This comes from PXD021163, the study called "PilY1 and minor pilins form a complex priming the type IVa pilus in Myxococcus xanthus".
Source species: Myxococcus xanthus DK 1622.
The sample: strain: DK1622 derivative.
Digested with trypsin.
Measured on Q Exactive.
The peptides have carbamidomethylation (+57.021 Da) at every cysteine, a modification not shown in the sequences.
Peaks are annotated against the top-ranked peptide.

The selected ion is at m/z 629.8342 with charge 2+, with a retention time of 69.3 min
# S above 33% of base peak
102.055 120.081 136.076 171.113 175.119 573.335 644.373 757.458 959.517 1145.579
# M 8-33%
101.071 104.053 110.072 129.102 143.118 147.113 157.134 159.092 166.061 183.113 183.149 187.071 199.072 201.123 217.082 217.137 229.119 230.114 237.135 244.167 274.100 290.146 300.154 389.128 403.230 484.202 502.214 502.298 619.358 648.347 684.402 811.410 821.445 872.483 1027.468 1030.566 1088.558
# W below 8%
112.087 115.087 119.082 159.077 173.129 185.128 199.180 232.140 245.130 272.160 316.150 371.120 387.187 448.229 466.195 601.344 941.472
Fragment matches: 102.055 immonium E, 112.087 immonium R-NH3, 143.118 a2, 157.134 int IA-CO, 159.077 int GE-CO, 171.113 b2, 175.119 y1, 185.128 int IA, 187.071 int GE, 199.072 int ES-H2O, 201.123 int DI-CO, 217.082 int ES, 229.119 int DI, 272.160 a3, 290.146 y2, 300.154 b3, 316.150 int SDI, 387.187 b4, 389.128 int GESD, 403.230 y3, 484.202 b5-H2O, 502.214 b5, 502.298 y4, 573.335 y5, 644.373 y6, 757.458 y7, 872.483 y8, 959.517 y9, 1088.558 y10, 1145.579 y11
Sequence: LGESDIAAVLDR
Est. probability: 99%
Modifications: none
Precursor error: -2.1 ppm
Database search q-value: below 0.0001
From protein: Molybdopterin-binding domain protein (MXAN_3437, Q1D6T9)
Protein positions: 179-190
Taxon: Myxococcus xanthus